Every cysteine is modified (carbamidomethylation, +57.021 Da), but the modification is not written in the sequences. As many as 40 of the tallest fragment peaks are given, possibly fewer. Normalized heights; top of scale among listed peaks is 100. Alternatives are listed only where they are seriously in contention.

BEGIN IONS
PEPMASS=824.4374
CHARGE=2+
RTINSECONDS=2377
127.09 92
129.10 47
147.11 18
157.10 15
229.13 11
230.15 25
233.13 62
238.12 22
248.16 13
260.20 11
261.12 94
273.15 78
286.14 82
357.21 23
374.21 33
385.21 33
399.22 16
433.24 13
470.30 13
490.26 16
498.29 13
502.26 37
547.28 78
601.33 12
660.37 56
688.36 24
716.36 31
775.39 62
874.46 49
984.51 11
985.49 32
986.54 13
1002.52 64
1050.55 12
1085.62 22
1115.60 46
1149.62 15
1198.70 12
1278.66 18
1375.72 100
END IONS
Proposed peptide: [Carbamyl]-TKPYIQVDIGGGQTK (confidence 98%)
Mods: carbamylation on the N-terminus; Calculated mass: 1646.8628 Da; Precursor error: -1.5 ppm; Explained intensity: 80%; Bond coverage: 12 of 14; From protein: Endoplasmic reticulum chaperone BiP (HSPA5, P11021); Location: 124-138
Peak annotations:
| m/z | ion |
|---|---|
| 147.11 | y1 +K |
| 248.16 | y2 +T |
| 433.24 | y4 +GQ |
| 490.26 | y5 +G |
| 547.28 | y6 +G |
| 660.37 | y7 +I |
| 775.39 | y8 +D |
| 874.46 | y9 +V |
| 1002.52 | y10 +Q |
| 1115.60 | y11 +I |
| 1278.66 | y12 +Y |
| 1375.72 | y13 +P |
| 688.36 | y13++ |
| 273.15 | b2 +[Carbamyl]-TK |
| 129.10 | y1-H2O |
| 230.15 | y2-H2O |
| 984.51 | y10-H2O |
| 985.49 | y10-NH3 |
| 233.13 | internal PY-CO |
| 261.12 | internal PY |
| 286.14 | internal DIG |
| 374.21 | internal PYI |
| 385.21 | internal VDIG |
| 502.26 | internal PYIQ |
| 601.33 | internal PYIQV |
| 716.36 | internal PYIQVD |

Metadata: The sample was taken from Homo sapiens. Experimental condition: clinical group: histologically normal; time: fetal; material: testis; extract: basic reversed-phase peptide fractionation; method: basic reversed-phase fractionation, LTQ Orbitrap Elite; fraction: 04. Enzyme: trypsin. Fragmentation type: HCD.